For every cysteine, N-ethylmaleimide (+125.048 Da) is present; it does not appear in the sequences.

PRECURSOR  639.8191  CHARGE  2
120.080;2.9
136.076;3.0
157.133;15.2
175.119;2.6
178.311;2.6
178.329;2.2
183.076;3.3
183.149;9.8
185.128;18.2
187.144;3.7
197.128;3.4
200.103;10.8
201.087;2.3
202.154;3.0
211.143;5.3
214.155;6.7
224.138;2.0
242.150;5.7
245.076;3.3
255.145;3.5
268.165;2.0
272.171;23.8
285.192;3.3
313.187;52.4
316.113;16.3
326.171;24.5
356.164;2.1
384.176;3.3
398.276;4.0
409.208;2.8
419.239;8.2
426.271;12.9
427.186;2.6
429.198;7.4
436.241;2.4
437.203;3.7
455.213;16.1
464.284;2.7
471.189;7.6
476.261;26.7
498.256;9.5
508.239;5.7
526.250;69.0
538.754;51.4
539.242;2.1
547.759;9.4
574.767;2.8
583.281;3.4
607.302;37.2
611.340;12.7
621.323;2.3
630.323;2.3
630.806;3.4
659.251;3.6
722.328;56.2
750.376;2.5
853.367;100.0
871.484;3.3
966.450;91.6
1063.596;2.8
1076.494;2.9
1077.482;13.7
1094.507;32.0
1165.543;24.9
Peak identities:
y7	853.37
y8	966.45
y6	722.33
b3	313.19
y9-H2O^2+	538.75
y5	607.30
y9	1094.51
y4	476.26
y10	1165.54
y2	272.17
b2	185.13
a2	157.13
y9-NH3	1077.48
b4	426.27
internal AQ	200.10
y9^2+	547.76
y3	419.24
internal QL-CO	214.16
internal QL	242.15
a4	398.28
y2-NH3	255.15
y10^2+	583.28
a3	285.19
imm. F	120.08
y9-H2O	1076.49
y10-NH3^2+	574.77
y1	175.12
y7^2+	427.19
y9-NH3^2+	539.24
ID: IAQLMDMGFPR - almost certain
Modified residues: none
Mass error: -1.9 ppm
Bonds covered: 10 of 10
Precursor neutral mass: 1277.624 Da
Order not fixed by the main ion series: none

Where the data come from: Species in the dataset: Yarrowia lipolytica and Rhodotorula toruloides. Recorded for this sample: strain: IFO0880; material: cells; method: label-free data-dependent acquisition, Orbitrap Fusion Lumos. The digest was prepared with trypsin. Fragmented using HCD.